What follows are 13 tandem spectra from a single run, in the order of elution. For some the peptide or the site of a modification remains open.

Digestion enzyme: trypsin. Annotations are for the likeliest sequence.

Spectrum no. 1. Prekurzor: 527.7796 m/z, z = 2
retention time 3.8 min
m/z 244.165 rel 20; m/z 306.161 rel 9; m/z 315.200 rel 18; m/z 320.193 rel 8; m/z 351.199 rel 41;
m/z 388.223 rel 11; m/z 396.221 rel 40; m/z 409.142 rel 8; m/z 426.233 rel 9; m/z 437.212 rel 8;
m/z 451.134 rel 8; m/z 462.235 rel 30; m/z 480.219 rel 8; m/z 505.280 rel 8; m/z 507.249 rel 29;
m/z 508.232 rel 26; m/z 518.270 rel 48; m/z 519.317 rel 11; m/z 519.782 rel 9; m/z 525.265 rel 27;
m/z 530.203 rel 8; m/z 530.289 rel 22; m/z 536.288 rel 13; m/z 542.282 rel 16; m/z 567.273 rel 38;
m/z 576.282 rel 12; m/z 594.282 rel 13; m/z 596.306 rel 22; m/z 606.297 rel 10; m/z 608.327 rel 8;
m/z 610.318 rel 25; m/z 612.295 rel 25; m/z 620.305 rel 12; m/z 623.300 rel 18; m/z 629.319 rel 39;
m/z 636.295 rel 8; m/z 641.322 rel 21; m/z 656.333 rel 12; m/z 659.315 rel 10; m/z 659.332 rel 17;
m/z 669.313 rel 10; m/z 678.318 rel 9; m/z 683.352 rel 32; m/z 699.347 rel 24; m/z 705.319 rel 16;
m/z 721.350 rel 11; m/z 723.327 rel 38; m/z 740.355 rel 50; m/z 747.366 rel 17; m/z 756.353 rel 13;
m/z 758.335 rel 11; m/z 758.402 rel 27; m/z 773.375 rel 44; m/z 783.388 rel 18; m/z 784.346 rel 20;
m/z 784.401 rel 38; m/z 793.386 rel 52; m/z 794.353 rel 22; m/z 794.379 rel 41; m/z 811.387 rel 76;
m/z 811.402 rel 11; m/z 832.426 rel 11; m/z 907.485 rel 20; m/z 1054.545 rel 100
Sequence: unidentified

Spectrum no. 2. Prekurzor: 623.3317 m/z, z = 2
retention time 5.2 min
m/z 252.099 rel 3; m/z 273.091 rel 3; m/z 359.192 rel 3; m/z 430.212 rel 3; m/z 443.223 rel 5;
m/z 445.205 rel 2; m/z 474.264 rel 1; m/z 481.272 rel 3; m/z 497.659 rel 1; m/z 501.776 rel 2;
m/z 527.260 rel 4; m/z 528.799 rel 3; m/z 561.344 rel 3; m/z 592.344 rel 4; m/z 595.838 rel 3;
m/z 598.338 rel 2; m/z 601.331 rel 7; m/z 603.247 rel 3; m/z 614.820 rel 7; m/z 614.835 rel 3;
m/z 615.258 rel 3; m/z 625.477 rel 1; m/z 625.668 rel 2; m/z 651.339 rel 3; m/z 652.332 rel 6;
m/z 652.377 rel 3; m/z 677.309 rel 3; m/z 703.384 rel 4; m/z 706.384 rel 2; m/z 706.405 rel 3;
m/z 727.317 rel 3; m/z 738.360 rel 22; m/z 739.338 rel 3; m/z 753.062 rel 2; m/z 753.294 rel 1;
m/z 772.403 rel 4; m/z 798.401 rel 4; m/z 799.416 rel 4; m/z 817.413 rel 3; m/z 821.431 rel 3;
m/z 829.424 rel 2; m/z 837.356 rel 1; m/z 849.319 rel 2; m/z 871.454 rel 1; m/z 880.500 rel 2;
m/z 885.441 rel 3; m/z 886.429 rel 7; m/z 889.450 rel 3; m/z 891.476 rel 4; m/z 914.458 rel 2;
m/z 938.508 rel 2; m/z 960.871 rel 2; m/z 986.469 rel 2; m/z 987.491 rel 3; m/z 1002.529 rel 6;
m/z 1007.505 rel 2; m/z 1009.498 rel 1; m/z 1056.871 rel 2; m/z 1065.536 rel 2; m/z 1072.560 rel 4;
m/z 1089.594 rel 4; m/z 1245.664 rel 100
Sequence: unassigned

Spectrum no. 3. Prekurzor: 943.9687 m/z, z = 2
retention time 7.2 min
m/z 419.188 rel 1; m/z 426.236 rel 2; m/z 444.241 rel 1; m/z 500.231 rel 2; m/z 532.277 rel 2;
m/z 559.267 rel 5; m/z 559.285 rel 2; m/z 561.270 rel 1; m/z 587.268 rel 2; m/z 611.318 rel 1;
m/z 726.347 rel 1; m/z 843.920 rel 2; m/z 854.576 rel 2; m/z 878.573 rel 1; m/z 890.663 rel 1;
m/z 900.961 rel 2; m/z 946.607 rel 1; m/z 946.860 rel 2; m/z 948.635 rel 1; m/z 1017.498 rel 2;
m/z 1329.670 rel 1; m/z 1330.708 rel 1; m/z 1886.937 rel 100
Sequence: unassigned

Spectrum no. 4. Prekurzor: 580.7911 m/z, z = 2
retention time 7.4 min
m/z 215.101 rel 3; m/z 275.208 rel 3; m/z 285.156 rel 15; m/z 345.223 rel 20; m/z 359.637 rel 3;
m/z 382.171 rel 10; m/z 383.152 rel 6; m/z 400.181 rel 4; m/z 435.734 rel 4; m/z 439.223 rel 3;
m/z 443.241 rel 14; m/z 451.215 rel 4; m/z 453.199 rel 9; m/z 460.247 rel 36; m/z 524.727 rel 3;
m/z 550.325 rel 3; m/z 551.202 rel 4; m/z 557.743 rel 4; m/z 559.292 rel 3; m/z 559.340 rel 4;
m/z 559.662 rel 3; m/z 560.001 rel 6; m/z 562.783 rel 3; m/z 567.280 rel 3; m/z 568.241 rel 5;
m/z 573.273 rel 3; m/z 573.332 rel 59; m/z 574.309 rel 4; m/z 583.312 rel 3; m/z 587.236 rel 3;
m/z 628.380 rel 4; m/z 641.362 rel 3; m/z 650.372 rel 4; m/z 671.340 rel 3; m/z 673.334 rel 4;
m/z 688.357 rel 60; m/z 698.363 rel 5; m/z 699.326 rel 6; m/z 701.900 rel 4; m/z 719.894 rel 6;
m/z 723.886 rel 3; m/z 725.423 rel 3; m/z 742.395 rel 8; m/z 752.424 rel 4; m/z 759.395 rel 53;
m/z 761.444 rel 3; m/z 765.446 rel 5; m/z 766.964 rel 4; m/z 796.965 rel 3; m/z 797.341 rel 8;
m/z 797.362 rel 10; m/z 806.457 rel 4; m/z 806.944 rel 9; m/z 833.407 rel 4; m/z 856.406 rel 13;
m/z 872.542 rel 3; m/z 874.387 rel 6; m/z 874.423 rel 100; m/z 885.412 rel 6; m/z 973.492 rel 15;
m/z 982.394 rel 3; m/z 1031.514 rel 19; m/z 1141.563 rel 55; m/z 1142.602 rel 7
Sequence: unidentified

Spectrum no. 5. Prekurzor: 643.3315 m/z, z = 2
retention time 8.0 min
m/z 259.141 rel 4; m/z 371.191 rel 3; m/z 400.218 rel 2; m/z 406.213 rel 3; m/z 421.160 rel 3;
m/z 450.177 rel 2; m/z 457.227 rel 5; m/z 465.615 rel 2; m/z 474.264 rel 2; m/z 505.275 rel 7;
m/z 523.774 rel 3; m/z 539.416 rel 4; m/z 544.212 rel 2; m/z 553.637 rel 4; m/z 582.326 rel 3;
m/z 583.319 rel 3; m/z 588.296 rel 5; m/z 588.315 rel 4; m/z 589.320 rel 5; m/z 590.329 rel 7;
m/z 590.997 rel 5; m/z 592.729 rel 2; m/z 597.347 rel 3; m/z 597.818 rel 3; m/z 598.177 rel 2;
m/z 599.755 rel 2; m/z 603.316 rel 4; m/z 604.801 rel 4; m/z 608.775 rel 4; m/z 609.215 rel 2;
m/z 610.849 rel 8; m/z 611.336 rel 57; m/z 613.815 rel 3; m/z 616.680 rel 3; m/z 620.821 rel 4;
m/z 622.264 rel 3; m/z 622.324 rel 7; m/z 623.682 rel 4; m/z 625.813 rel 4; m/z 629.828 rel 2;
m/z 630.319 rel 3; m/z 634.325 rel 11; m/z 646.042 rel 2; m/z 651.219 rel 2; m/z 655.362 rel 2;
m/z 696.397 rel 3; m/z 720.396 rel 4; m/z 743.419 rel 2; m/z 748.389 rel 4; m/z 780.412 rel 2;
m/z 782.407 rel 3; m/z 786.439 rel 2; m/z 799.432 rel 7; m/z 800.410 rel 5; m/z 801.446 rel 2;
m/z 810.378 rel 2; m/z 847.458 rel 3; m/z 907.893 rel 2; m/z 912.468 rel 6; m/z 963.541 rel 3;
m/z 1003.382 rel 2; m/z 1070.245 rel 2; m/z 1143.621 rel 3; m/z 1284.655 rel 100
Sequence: unidentified

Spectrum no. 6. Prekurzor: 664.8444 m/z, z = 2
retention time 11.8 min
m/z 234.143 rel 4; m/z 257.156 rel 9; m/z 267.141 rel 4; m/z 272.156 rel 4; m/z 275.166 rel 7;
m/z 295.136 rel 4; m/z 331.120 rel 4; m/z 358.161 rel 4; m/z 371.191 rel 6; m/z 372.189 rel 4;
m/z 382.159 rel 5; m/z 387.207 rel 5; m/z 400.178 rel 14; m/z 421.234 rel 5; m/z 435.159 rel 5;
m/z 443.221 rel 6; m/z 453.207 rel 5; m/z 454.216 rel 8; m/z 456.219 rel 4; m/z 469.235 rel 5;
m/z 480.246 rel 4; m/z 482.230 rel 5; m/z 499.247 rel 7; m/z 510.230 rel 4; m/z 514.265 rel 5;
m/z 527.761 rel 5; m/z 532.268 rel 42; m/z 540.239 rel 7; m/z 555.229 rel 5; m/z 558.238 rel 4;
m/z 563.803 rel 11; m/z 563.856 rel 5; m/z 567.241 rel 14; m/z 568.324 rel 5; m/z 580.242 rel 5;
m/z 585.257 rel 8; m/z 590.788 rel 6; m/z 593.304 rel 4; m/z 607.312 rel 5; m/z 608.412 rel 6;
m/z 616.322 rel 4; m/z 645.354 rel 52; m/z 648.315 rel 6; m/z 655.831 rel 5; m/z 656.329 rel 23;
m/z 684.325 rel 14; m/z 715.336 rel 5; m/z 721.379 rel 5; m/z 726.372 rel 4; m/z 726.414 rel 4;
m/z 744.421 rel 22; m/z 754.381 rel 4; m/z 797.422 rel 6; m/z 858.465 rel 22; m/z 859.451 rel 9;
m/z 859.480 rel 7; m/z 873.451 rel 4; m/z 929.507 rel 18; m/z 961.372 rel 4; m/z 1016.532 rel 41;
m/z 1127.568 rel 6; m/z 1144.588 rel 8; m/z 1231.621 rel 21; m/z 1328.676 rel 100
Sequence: no reliable match

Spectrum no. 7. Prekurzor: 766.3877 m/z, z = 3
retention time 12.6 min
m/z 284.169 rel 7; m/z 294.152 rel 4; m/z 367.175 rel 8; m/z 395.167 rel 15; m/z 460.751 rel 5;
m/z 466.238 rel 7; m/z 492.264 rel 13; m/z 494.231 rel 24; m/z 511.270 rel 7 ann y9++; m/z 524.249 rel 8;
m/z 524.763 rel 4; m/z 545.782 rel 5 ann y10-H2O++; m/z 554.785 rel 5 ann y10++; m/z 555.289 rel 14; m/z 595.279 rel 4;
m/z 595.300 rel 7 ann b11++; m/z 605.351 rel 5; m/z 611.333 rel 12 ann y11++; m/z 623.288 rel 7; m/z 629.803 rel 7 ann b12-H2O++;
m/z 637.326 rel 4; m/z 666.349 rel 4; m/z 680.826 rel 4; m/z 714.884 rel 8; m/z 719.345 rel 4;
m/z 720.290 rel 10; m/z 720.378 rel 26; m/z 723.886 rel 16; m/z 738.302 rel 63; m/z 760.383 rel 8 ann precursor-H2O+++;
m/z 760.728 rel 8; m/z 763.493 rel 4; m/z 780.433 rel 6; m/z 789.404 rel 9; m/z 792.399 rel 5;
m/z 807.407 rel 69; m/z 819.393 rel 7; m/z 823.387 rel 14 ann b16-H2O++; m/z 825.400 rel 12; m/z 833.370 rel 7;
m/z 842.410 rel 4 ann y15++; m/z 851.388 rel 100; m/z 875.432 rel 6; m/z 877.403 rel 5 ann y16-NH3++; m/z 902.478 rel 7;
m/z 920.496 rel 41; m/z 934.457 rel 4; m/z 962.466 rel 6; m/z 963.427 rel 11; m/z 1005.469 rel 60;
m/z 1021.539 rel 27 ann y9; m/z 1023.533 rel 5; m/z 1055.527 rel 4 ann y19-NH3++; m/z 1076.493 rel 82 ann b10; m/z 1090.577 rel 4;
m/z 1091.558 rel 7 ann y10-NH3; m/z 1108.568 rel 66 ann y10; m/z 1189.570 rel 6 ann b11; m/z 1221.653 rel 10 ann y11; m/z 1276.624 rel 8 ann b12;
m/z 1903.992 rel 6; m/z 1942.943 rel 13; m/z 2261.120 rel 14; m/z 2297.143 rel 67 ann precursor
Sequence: LGERASEEGFLSNSGELLFNK
P(correct): 60%
Runners-up: another sequence or form (40%)

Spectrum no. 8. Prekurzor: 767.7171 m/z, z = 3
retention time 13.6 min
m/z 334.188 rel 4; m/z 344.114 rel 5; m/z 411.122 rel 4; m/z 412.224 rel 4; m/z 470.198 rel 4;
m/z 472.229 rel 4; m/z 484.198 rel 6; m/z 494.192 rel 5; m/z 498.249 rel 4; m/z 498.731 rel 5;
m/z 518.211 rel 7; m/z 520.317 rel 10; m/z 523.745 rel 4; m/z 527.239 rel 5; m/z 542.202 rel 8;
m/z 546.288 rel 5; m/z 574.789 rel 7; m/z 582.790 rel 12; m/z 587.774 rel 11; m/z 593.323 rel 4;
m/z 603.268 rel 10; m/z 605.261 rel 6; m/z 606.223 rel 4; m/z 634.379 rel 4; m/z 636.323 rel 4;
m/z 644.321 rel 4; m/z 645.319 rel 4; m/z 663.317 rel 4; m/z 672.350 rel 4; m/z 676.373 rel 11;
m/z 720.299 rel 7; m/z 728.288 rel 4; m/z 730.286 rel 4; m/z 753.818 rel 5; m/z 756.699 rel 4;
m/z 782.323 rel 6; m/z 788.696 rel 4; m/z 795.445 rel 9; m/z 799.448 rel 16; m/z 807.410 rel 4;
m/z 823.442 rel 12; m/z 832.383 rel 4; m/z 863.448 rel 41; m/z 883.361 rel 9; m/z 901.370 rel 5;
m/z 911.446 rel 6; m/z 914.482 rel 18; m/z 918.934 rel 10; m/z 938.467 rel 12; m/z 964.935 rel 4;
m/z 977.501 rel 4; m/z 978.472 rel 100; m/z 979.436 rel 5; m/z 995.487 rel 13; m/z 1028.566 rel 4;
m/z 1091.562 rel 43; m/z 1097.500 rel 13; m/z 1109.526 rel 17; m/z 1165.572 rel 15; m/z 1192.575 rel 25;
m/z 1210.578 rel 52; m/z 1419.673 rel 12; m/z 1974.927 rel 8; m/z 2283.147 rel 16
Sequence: unidentified

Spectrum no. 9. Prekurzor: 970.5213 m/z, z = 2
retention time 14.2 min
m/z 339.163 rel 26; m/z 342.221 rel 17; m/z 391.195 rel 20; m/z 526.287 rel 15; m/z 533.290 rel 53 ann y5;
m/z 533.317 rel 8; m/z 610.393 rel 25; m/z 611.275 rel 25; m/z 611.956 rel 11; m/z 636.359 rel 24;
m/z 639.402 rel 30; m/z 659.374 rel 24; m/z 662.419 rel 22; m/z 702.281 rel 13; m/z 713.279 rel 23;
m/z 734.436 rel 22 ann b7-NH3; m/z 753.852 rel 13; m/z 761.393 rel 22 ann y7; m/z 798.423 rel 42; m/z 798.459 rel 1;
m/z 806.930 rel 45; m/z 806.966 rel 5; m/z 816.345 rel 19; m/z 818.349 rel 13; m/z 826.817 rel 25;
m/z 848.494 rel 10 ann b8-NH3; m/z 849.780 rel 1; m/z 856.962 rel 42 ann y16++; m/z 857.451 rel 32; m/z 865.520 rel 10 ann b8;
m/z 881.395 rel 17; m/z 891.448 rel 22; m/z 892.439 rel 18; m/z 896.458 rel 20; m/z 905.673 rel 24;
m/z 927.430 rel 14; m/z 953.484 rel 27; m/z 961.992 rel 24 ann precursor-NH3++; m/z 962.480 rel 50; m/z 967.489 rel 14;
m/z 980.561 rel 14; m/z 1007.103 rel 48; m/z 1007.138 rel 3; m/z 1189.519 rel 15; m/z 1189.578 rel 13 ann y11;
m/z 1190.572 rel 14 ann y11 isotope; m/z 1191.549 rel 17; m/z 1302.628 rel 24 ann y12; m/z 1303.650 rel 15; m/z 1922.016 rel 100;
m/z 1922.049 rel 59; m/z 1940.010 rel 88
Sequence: LNTPVLINNAEDIGTDIK
P(correct): 75%
Runners-up: another sequence or form (25%)

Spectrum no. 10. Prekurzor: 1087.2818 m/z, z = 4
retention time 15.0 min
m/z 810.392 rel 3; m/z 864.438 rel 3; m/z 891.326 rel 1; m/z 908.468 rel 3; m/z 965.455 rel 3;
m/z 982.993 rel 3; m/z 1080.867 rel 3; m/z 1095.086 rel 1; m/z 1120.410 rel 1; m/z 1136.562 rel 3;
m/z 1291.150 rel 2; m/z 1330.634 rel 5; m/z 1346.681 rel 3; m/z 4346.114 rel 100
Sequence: unidentified

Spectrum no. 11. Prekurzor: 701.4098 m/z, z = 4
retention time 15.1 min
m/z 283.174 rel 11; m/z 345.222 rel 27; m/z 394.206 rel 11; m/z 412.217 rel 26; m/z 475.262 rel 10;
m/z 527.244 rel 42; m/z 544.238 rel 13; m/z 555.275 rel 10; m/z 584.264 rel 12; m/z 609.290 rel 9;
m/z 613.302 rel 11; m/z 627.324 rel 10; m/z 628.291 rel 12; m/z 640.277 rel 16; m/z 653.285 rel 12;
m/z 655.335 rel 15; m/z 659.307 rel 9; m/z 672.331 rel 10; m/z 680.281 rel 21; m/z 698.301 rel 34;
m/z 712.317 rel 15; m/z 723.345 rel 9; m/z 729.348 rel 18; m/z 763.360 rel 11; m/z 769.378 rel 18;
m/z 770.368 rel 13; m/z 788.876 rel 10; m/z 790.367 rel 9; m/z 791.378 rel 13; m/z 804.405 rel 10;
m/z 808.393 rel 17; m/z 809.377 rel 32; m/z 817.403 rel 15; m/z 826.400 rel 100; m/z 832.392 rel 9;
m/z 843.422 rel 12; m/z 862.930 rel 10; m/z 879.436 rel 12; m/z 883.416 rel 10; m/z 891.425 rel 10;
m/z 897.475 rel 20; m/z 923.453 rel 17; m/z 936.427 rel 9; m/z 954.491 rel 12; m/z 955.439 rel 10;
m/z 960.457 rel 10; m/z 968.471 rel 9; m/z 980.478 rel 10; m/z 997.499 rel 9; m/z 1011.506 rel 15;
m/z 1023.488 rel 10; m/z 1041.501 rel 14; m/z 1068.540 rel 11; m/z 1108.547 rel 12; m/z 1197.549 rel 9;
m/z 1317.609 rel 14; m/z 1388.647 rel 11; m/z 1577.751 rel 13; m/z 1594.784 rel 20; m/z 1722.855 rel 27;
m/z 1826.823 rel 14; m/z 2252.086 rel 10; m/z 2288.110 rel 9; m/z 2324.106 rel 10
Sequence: no reliable match

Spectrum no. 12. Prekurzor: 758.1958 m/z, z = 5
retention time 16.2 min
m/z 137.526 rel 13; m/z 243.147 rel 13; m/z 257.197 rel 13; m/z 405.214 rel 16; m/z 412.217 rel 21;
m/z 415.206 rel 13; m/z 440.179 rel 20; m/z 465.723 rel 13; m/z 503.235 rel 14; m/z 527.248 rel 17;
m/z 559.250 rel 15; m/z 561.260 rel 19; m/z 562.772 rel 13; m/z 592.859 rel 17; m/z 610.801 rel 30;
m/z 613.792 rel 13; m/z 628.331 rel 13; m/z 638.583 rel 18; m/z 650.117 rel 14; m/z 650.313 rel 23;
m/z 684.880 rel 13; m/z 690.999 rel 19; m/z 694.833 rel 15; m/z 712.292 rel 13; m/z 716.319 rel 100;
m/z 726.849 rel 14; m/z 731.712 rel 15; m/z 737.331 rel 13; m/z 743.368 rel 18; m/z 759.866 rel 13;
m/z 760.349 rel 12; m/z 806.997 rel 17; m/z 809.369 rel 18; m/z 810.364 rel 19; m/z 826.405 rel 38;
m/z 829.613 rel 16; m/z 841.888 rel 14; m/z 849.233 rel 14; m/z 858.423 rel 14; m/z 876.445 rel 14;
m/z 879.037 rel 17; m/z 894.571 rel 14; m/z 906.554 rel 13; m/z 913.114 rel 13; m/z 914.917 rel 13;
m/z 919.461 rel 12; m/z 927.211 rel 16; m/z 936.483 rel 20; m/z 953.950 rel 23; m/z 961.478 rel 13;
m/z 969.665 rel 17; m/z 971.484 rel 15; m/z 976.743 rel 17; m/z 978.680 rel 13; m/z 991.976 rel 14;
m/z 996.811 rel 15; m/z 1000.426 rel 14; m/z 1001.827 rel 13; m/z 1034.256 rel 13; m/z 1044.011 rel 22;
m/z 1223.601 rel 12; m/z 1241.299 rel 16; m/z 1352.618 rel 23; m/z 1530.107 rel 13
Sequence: unknown

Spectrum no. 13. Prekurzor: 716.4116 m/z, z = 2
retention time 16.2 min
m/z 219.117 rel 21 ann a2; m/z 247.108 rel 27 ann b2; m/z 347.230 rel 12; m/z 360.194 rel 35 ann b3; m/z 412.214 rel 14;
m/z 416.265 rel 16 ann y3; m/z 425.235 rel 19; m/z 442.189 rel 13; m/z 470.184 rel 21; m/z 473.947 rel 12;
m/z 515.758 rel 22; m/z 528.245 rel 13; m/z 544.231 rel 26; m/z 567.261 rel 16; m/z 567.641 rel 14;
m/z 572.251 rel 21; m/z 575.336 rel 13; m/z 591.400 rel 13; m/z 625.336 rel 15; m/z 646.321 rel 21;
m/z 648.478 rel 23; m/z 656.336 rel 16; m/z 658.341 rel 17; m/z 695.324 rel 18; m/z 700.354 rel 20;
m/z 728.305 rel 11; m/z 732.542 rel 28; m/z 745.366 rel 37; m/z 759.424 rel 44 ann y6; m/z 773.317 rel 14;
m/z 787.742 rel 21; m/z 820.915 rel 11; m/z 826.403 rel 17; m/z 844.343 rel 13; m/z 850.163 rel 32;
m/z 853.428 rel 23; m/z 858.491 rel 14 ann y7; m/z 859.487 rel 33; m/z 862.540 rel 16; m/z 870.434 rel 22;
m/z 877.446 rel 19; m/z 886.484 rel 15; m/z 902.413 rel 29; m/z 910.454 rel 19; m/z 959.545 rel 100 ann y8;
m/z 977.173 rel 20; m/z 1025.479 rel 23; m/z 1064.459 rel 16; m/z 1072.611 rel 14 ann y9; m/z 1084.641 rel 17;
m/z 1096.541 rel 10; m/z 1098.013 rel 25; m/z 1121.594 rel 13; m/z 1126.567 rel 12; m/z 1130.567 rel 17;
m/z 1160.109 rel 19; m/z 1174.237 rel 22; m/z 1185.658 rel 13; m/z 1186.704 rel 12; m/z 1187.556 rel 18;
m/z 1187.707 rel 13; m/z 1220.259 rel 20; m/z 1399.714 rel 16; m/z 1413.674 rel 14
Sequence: M(ox)VIITVLETIQR
P(correct): 90%